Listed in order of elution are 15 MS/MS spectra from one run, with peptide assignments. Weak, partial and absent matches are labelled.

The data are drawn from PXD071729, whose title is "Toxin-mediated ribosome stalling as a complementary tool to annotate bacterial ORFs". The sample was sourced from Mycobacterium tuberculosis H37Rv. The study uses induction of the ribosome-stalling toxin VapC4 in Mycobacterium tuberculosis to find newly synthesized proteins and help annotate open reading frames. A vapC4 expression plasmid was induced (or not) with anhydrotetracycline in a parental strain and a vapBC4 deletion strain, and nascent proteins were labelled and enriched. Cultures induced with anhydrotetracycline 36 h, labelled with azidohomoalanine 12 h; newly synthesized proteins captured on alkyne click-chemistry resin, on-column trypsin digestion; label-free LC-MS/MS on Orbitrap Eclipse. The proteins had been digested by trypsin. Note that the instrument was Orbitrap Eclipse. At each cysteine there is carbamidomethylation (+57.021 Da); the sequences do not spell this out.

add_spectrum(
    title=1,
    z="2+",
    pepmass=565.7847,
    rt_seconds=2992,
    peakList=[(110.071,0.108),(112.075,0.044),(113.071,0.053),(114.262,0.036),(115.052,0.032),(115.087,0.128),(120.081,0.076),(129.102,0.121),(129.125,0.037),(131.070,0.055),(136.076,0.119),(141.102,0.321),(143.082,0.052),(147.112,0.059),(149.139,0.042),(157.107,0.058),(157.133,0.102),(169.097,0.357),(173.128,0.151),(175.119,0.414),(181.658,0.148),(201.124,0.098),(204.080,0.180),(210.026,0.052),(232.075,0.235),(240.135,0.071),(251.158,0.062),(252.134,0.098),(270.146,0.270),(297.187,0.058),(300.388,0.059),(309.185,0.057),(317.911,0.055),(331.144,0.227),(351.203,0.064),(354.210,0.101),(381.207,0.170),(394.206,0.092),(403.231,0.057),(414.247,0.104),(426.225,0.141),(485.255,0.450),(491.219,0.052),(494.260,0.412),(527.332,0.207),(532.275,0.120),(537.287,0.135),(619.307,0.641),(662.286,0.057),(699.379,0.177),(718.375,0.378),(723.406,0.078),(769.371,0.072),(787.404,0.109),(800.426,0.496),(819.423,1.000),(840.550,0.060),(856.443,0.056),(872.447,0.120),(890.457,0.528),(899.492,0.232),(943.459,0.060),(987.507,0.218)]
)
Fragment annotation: {"y1-H2O": 157.107, "y1": 175.119, "a2": 204.080, "b2": 232.075, "b3": 331.144, "y4": 414.247, "y5": 527.332, "y7": 699.379, "y8": 800.426, "y9": 899.492}
Peptide: CAVTGDLPAAR, firm
Molecular formula: C46H79N15O16S
Monoisotopic mass: 1129.5550 Da
Backbone bonds with an ion: 6 of 10
From protein: Probable phosphomannomutase PmmB (Phosphomannose mutase) (pmmB, O53360)
Order not shown by the fragments: C1-A2, G5-D6, P8-A10
Looks chimeric with: AAPATVSELDR [z=2] - b2 143.082, b3 240.135, y3 403.231, y4 532.275, y5 619.307, y6 718.375, y7 819.423, y8 890.457, y9 987.507

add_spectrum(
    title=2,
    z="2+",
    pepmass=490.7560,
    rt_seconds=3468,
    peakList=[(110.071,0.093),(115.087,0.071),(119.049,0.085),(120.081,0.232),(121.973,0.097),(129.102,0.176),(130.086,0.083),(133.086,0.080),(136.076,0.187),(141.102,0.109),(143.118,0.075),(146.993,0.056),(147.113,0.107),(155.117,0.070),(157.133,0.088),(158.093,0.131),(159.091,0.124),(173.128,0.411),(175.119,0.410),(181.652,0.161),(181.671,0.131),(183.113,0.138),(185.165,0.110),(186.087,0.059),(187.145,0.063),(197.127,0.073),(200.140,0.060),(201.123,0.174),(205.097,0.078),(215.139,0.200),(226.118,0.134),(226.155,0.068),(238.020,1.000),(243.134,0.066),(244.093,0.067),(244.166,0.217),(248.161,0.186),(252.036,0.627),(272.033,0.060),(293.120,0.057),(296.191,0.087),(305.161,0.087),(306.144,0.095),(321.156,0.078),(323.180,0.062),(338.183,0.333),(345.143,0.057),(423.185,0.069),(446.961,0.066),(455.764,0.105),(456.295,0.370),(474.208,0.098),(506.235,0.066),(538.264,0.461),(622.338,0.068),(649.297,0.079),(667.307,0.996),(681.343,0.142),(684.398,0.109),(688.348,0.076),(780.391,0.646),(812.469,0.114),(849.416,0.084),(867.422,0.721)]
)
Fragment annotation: {"Imm-Y": 136.076, "y1-NH3": 158.093, "a2": 173.128, "y1": 175.119, "b2-H2O": 183.113, "b2": 201.123, "internal IE-CO": 215.139, "internal IE": 243.134, "y2-NH3": 321.156, "y2": 338.183, "y4": 538.264, "y5-H2O": 649.297, "y5": 667.307, "y6": 780.391, "y7-H2O": 849.416, "y7": 867.422}
Peptide: LSIEAEYR, firm
Molecular formula: C43H69N11O15
Monoisotopic mass: 979.4975 Da
Backbone bonds with an ion: 6 of 7
Order not shown by the fragments: A5-E6

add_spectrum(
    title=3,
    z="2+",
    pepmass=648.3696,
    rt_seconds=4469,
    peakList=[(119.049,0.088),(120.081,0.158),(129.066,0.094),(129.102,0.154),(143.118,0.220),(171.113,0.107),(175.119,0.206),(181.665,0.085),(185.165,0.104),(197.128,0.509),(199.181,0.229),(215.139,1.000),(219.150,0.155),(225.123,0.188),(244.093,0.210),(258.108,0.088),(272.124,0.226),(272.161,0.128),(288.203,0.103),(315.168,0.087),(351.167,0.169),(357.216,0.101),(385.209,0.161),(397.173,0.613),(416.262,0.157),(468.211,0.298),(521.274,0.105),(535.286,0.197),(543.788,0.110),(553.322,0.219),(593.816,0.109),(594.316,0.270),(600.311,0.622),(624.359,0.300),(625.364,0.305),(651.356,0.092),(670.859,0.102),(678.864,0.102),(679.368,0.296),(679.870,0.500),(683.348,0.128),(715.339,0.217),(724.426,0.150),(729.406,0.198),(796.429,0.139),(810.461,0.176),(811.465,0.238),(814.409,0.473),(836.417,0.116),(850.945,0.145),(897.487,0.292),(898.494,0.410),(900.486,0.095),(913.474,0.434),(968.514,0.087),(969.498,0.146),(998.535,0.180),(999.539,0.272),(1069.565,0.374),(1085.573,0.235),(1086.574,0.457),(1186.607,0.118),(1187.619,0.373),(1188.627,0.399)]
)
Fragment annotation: {"y1": 175.119, "a2": 199.181, "y9 2+": 535.286, "y5": 683.348, "y6": 796.429, "y8": 968.514, "y9": 1069.565}
Peptide: LITTALHELER, good
Molecular formula: C57H98N16O18
Monoisotopic mass: 1294.7245 Da
Backbone bonds with an ion: 5 of 10
From protein: Steroid 3-ketoacyl-CoA thiolase (fadA5, I6XHI4)
Order not shown by the fragments: T4-A5, H7-E10
Looks chimeric with: EIGDAVGLTSTSSVAHQLR [z=3] - y2 288.203, y3 416.262, y4 553.322, y5 624.359, y7 810.461, y8 897.487, y9 998.535, y10 1085.573

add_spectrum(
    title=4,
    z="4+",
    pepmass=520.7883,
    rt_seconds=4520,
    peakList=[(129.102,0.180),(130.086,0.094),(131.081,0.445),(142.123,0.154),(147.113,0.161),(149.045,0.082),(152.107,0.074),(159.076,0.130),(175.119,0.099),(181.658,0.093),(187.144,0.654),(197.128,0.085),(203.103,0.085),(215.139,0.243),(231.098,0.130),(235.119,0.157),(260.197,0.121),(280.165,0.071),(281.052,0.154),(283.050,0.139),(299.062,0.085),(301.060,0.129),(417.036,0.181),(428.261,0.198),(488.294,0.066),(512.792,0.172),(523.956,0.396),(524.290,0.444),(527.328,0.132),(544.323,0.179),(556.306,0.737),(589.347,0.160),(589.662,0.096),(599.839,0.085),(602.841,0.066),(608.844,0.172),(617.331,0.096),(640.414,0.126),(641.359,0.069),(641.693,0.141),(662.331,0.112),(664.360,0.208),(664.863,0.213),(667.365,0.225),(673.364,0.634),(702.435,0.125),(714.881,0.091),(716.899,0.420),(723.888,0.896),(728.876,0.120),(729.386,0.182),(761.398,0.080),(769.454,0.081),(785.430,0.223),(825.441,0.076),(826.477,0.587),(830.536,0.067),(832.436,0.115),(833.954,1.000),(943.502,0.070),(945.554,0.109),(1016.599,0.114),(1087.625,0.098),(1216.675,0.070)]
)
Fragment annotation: {"a2": 131.081, "b2": 159.076, "y1": 175.119, "y13 3+": 523.956, "y13 3+ isotope": 524.290, "y14 3+": 556.306, "y10 2+": 602.841, "y17 3+": 641.359, "y17 3+ isotope": 641.693, "y11 2+": 667.365, "y12 2+": 716.899, "y13 2+": 785.430, "y14-NH3 2+": 825.441, "y14 2+": 833.954}
Peptide: SAGVVPHVENLTRPTYALR, good
Molecular formula: C92H150N28O27
Monoisotopic mass: 2079.1225 Da
Backbone bonds with an ion: 7 of 18
From protein: Probable enoyl-CoA hydratase EchA12 (echA12, P9WNN7)
Order not shown by the fragments: S1-A2, G3-V5, N10-L18

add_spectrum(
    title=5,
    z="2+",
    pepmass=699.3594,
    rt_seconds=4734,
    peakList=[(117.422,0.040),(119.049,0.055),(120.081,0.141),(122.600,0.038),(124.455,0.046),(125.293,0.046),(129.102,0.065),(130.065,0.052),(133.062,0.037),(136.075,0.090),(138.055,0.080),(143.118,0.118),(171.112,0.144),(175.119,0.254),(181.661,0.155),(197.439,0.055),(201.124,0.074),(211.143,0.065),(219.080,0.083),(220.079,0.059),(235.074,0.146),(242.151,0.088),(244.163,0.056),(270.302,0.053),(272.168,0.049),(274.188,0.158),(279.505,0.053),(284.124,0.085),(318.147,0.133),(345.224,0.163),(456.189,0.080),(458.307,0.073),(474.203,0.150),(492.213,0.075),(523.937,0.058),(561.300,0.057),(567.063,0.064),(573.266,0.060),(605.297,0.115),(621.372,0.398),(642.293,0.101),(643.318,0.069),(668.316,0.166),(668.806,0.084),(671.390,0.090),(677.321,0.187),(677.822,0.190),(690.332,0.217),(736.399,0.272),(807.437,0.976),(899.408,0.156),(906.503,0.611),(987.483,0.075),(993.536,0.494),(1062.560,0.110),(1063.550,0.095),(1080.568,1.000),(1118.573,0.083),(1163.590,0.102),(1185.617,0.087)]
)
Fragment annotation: {"Imm-Y": 136.075, "a2": 143.118, "b2": 171.112, "y1": 175.119, "internal AM[+15.9949]": 219.080, "internal M[+15.9949]S": 235.074, "y2": 274.188, "b3": 318.147, "y3": 345.224, "y4": 458.307, "b5-H2O": 474.203, "b5": 492.213, "b6-H2O": 573.266, "y11-H2O 2+": 605.297, "y5": 621.372, "y6": 736.399, "y7": 807.437, "y8": 906.503, "y9": 993.536, "y10-H2O": 1062.560, "y10-NH3": 1063.550, "y10": 1080.568}
Peptide: VAM[+15.9949]SSVADYLAVR, firm
Molecular formula: C60H100N16O20S
Monoisotopic mass: 1396.7021 Da
Backbone bonds with an ion: 11 of 12
From protein: Glycine--tRNA ligase (glyQS, P9WFV7)
Order not shown by the fragments: V1-A2

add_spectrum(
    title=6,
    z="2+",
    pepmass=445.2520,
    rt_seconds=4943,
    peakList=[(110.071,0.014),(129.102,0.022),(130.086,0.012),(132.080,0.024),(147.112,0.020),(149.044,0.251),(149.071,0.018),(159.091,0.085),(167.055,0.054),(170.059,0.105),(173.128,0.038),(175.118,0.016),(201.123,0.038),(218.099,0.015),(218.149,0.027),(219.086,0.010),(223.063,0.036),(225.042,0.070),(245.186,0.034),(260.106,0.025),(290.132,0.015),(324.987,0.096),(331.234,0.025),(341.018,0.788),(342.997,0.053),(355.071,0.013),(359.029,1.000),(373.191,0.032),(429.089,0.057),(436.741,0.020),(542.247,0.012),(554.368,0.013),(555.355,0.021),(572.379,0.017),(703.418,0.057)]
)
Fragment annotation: {"y1-H2O": 129.102, "y1-NH3": 130.086, "y1": 147.112, "Imm-W": 159.091, "y2-NH3": 201.123, "y2": 218.149, "a2": 290.132, "y3": 331.234, "precursor-NH3 2+": 436.741, "b4-NH3": 542.247, "y5-NH3": 555.355, "y5": 572.379, "y6": 703.418}
Peptide: WMQLLAK, good
Molecular formula: C42H68N10O9S
Monoisotopic mass: 888.4891 Da
Backbone bonds with an ion: 5 of 6
Order not shown by the fragments: Q3-L4

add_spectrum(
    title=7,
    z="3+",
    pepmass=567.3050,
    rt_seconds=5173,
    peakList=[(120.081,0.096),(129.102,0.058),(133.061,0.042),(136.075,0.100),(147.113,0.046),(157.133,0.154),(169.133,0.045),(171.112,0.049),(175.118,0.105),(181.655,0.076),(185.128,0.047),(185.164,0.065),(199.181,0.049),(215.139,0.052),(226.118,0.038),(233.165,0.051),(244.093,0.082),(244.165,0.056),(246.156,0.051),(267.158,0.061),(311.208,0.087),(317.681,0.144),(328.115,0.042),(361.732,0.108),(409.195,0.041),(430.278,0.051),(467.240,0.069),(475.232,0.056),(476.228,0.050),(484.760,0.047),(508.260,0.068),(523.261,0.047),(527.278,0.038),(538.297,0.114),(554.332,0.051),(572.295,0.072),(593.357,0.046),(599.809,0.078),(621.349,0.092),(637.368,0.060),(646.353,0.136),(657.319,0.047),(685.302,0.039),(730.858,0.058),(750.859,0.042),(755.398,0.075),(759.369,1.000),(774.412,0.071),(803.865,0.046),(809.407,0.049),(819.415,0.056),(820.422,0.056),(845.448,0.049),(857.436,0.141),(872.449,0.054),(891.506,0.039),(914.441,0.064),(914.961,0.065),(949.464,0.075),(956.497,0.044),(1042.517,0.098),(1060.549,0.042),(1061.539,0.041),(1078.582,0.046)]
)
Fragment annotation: {"y1": 175.118, "b2": 244.093, "y2": 246.156, "y4": 430.278, "b5": 527.278, "y6": 646.353, "y7": 774.412, "y8": 845.448}
Peptide: DQLGIISGAAQSEALAR, good
Molecular formula: C71H122N22O26
Monoisotopic mass: 1698.8901 Da
Backbone bonds with an ion: 8 of 16
From protein: Glycerol kinase (glpK, P9WPK1)
Order not shown by the fragments: D1-Q2, L3-I5, I6-A9, S12-E13, A14-L15
Looks chimeric with: RHDVLPDDLVYLSR [z=3] - b3 409.195, b4 508.260, y4 538.297, b5 621.349, y5 637.368, b9 1061.539

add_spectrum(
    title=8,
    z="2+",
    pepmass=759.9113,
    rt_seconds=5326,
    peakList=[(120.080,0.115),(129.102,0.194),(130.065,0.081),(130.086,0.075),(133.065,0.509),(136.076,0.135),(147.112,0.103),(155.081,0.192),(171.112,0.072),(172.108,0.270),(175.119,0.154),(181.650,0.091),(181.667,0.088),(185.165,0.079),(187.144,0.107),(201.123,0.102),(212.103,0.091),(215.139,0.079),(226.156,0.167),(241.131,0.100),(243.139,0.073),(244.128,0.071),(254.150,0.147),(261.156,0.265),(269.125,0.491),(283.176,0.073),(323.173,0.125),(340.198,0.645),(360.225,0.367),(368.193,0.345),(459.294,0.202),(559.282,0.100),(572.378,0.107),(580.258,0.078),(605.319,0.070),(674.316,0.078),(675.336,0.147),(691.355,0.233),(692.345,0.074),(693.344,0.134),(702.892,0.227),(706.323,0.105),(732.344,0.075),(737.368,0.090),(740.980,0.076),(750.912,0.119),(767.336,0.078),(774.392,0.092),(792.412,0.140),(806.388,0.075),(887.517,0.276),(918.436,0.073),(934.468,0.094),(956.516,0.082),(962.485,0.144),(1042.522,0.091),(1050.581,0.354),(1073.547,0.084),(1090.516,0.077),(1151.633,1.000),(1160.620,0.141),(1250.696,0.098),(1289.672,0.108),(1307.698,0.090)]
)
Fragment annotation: {"y1-H2O": 129.102, "y1-NH3": 130.086, "Imm-Y": 136.076, "y1": 147.112, "internal GP": 155.081, "internal VT": 201.123, "b3": 212.103, "a4": 241.131, "y2-NH3": 244.128, "internal PGV": 254.150, "y2": 261.156, "b4": 269.125, "a5": 340.198, "y3": 360.225, "b5": 368.193, "y4": 459.294, "y5": 572.378, "y13 2+": 702.892, "precursor-H2O 2+": 750.912, "y8": 887.517, "b11-H2O": 1042.522, "y9": 1050.581, "y10": 1151.633, "y11": 1250.696}
Peptide: GGPGVTYSDLLVVNK, firm
Molecular formula: C68H111N17O22
Monoisotopic mass: 1517.8090 Da
Backbone bonds with an ion: 11 of 14
From protein: Urease accessory protein UreG (ureG, P9WFE3)
Order not shown by the fragments: S8-L10

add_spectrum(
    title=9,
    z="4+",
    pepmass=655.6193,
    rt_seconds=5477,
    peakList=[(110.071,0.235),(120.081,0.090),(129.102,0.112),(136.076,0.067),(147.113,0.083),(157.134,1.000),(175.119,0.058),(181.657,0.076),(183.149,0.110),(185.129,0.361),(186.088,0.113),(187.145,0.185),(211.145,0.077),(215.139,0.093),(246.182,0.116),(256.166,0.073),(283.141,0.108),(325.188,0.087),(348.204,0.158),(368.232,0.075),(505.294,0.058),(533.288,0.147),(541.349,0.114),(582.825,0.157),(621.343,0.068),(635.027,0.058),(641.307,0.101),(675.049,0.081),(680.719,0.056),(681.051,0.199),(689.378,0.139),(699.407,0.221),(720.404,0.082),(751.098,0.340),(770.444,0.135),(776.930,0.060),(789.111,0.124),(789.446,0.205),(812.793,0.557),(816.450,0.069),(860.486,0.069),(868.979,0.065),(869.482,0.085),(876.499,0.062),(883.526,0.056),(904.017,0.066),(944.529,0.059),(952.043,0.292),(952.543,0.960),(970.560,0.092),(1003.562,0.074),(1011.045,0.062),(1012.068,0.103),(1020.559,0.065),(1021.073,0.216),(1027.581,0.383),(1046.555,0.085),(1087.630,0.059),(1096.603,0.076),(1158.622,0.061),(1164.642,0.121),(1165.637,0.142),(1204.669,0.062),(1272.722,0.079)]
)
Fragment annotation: {"Imm-H": 110.071, "y1-H2O": 129.102, "y1": 147.113, "a2": 157.134, "internal PI-CO": 183.149, "b2": 185.129, "internal AN": 186.088, "internal IT-CO": 187.145, "internal PI": 211.145, "internal IT": 215.139, "y2": 246.182, "b3": 256.166, "internal ANP": 283.141, "internal NPI": 325.188, "internal PIH": 348.204, "y11-H2O 2+": 505.294, "y12 2+": 582.825, "y20 3+": 635.027, "y21 3+": 680.719, "y7": 699.407, "y8": 770.444, "b17-H2O 2+": 816.450, "b18 2+": 868.979, "b18 2+ isotope": 869.482, "y9": 883.526, "y20 2+": 952.043, "y10-H2O": 952.543, "y10": 970.560, "y11": 1027.581, "y12": 1164.642, "y12 isotope": 1165.637}
Peptide: ALANPIHPSGGITILHGSLAPEGAVVK, good
Molecular formula: C118H195N33O34
Monoisotopic mass: 2618.4544 Da
Backbone bonds with an ion: 12 of 26
From protein: Dihydroxy-acid dehydratase (ilvD, P9WKJ5)
Order not shown by the fragments: A1-L2, N4-I6, P8-L15, P21-V25

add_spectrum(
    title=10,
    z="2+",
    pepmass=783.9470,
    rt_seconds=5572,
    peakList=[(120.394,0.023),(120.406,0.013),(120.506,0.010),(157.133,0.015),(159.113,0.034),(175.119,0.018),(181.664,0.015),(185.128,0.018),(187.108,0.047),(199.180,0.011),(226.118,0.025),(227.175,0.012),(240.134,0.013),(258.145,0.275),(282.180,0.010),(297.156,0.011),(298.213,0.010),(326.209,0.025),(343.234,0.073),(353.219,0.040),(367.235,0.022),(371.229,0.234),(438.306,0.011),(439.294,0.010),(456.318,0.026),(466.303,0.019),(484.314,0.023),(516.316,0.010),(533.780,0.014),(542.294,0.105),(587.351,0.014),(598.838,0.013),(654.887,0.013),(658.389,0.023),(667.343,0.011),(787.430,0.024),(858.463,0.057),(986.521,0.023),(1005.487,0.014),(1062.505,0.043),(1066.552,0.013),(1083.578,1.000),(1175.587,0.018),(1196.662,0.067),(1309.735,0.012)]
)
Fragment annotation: {"internal AL-CO": 157.133, "a2": 159.113, "y1": 175.119, "internal AL": 185.128, "b2": 187.108, "internal LI-CO": 199.180, "internal PQ": 226.118, "internal LI": 227.175, "b3-H2O": 240.134, "b3": 258.145, "internal PQA": 297.156, "internal ALI": 298.213, "a4": 343.234, "b4-H2O": 353.219, "b4": 371.229, "a5": 456.318, "b5-H2O": 466.303, "b5": 484.314, "y4": 516.316, "y10-NH3 2+": 533.780, "y10 2+": 542.294, "y5": 587.351, "y11 2+": 598.838, "y6": 658.389, "y7": 787.430, "y8": 858.463, "y9": 986.521, "y10-NH3": 1066.552, "y10": 1083.578, "y11": 1196.662, "y12": 1309.735}
Peptide: SVALIPQAEAAVIER, firm
Molecular formula: C69H119N19O22
Monoisotopic mass: 1565.8777 Da
Backbone bonds with an ion: 11 of 14
From protein: Uncharacterized protein Rv1488 (Rv1488, P9WPR9)
Order not shown by the fragments: S1-V2, V12-E14

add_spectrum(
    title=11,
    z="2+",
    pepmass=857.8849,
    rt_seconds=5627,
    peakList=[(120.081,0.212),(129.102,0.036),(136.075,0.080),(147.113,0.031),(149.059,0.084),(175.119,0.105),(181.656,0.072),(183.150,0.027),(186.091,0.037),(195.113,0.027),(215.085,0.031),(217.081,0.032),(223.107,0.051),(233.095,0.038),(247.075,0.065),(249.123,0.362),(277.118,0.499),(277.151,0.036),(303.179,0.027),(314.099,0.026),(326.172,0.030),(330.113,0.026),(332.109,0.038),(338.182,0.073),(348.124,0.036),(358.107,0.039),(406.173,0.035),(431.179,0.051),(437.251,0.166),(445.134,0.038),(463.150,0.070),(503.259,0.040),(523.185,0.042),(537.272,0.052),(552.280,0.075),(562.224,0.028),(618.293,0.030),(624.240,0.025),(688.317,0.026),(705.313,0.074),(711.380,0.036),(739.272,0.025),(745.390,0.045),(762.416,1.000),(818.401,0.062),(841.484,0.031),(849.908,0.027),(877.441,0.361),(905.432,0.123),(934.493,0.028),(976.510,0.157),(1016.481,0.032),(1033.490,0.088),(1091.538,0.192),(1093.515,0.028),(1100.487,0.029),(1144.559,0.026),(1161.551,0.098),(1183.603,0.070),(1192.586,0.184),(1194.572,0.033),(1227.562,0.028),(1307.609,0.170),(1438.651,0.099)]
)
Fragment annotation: {"Imm-F": 120.081, "Imm-Y": 136.075, "y1": 175.119, "internal DT": 217.081, "internal MD": 247.075, "a2": 249.123, "b2": 277.118, "internal DTD-H2O": 314.099, "internal DPI": 326.172, "internal MDT-H2O": 330.113, "internal DTD": 332.109, "y2": 338.182, "internal MDT": 348.124, "internal DTDV": 431.179, "y3": 437.251, "internal MDTD": 463.150, "b4": 523.185, "y9-H2O 2+": 537.272, "y4": 552.280, "y6-NH3": 745.390, "y6": 762.416, "y7": 877.441, "y8": 976.510, "y9": 1091.538, "y10": 1192.586, "y11": 1307.609, "y12": 1438.651}
Peptide: FEMDTDVDPIDVYR, firm
Molecular formula: C75H111N17O27S
Monoisotopic mass: 1713.7556 Da
Backbone bonds with an ion: 11 of 13
From protein: Anthranilate synthase component 1 (trpE, P9WFX3)
Order not shown by the fragments: F1-E2, P9-I10

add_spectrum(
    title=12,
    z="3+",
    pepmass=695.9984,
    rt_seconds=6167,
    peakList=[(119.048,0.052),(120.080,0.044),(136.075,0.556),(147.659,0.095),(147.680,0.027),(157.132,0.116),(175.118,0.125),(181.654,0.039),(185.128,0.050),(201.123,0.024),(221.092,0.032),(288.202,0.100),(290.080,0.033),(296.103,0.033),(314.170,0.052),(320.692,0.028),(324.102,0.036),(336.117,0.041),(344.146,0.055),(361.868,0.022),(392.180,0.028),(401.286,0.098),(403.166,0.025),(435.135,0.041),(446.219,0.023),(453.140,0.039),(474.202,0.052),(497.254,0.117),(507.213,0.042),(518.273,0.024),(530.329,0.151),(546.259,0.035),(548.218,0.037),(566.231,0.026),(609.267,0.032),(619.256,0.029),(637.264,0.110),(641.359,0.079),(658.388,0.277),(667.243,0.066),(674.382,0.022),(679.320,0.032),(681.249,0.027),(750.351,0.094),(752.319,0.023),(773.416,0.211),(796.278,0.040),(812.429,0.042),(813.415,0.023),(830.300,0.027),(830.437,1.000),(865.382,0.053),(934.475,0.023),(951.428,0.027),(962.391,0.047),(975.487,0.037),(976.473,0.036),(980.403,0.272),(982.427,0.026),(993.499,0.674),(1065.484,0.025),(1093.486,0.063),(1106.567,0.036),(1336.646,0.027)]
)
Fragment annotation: {"Imm-Y": 136.075, "a2": 157.132, "y1": 175.118, "b2": 185.128, "internal YG": 221.092, "y2": 288.202, "internal EC": 290.080, "internal CY-CO": 296.103, "b3": 314.170, "y5-H2O 2+": 320.692, "internal CY": 324.102, "internal YGD": 336.117, "internal LDD": 344.146, "internal YLD": 392.180, "y3": 401.286, "internal LEC": 403.166, "internal ECY-H2O": 435.135, "internal ECY": 453.140, "b4": 474.202, "y8 2+": 497.254, "y4": 530.329, "internal LECY": 566.231, "a5": 609.267, "b5-H2O": 619.256, "b5": 637.264, "y5-NH3": 641.359, "y5": 658.388, "b6": 750.351, "y6": 773.416, "y7-H2O": 812.429, "y7-NH3": 813.415, "y7": 830.437, "b7": 865.382, "y15 2+": 951.428, "b8-H2O": 962.391, "y8-H2O": 975.487, "y8-NH3": 976.473, "b8": 980.403, "y8": 993.499, "b9": 1093.486, "y11": 1336.646}
Peptide: ALECYLDDIYGDQEILR, firm
Molecular formula: C91H140N22O32S
Monoisotopic mass: 2084.9725 Da
Backbone bonds with an ion: 15 of 16
From protein: Uncharacterized protein Rv2411c (Rv2411c, P9WLA9)
Order not shown by the fragments: A1-L2

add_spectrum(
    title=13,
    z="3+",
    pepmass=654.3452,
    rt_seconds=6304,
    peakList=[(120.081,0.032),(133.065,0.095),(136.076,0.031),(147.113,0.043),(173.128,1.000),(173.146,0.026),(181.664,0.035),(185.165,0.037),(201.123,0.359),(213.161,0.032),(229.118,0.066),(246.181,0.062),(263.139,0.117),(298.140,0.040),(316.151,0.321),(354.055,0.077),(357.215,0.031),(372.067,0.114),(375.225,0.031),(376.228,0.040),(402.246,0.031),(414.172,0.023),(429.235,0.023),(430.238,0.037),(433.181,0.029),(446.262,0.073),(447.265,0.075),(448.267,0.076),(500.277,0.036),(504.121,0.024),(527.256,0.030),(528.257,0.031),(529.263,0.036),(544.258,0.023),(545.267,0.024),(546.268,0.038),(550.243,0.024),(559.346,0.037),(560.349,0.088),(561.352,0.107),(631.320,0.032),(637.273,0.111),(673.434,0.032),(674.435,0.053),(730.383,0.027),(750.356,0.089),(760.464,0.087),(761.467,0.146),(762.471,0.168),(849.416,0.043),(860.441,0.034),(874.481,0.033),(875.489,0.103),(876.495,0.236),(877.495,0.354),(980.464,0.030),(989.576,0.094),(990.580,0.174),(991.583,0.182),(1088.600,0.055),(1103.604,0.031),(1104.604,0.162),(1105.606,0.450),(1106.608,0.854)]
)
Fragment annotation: {"a2": 185.165, "b2": 213.161, "y4": 550.243, "y5": 637.273, "y6": 750.356, "y7": 849.416, "y8": 980.464}
Peptide: VLASPLVTEAMVLSTCNR, good
Molecular formula: C83H145N23O27S2
Monoisotopic mass: 1960.0122 Da
Backbone bonds with an ion: 6 of 17
From protein: Glutamyl-tRNA reductase (hemA, P9WMP7)
Order not shown by the fragments: V1-L2, A3-A10, T15-R18

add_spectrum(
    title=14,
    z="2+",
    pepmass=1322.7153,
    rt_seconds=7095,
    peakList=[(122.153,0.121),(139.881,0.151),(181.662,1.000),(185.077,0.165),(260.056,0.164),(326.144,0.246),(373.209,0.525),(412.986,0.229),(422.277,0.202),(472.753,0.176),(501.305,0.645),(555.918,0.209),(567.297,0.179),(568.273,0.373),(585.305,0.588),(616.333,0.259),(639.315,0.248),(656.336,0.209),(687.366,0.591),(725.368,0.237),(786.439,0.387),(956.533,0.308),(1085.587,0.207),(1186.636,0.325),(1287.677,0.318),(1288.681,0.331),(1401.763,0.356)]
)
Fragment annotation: {"y3": 373.209, "y4": 501.305, "b6-H2O": 567.297, "b6-NH3": 568.273, "b6": 585.305, "y5": 616.333, "b7-NH3": 639.315, "b7": 656.336, "y6": 687.366, "b8-H2O": 725.368, "y7": 786.439, "y9": 956.533, "y10": 1085.587, "y11": 1186.636, "y12": 1287.677, "y12 isotope": 1288.681}
Peptide: SALQNAASIAGLFLTTEAVVADKPEK, good
Molecular formula: C117H194N30O39
Monoisotopic mass: 2643.4119 Da
Backbone bonds with an ion: 11 of 25
From protein: Chaperonin GroEL 2 (groEL2, P9WPE7)
Order not shown by the fragments: S1-A6, S8-L14, A18-V19, P24-K26

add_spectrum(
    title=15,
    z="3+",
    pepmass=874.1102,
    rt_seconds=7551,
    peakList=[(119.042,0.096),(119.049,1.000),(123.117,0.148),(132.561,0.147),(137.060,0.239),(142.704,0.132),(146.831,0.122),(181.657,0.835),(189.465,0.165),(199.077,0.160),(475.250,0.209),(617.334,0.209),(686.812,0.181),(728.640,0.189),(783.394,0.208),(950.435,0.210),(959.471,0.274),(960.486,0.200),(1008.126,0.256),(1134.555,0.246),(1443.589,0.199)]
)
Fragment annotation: {"y5": 475.250, "y7": 617.334, "b8": 950.435, "y11": 959.471, "b10": 1134.555}
Peptide: ELELCYAAIALVTDVDAGVAAGDGVK, tentative